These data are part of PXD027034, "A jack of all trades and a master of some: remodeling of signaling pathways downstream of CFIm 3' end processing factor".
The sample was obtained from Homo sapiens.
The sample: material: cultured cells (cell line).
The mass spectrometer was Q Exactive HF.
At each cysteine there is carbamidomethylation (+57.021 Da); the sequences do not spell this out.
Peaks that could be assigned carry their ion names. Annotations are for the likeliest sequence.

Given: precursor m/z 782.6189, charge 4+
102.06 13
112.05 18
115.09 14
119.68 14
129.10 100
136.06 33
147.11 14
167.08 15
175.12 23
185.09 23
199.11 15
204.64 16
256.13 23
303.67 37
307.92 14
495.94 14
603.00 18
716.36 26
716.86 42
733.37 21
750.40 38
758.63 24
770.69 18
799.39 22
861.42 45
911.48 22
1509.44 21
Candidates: unknown
Observed mass: 3126.446 Da